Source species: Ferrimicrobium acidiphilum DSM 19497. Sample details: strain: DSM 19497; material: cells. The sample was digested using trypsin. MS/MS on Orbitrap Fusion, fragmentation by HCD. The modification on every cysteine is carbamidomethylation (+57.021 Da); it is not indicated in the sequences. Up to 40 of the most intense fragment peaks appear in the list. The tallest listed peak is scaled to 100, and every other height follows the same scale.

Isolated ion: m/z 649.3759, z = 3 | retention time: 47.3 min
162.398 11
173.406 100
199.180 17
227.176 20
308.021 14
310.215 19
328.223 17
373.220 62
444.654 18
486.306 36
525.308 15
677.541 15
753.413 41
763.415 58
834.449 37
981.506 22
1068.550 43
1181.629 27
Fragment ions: y3 (373.220) | y4 (486.306) | y6 (763.415) | y7 (834.449) | y8 (981.506) | y9 (1068.550) | y10 (1181.629) | y14++ (753.413) | b2 (227.176) | b3 (328.223) | b3-H2O (310.215) | a2 (199.180) | int(PAGVIS) (525.308)
Suggested sequence: LLTIPAGVISFANYLPTR [very strong]
Calculated monoisotopic mass: 1945.1037 Da
Precursor error: +1.1 ppm
Cleavages seen: 10 of 17
Source protein: Mycothiol-dependent maleylpyruvate isomerase metal-binding domain-containing protein (FEAC_10600, A0A0D8FV24)
Protein's organism: Ferrimicrobium acidiphilum
Measured neutral mass: 1945.106 Da
Order not fixed by the main ion series: P5-V8, N13-Y14, P16-R18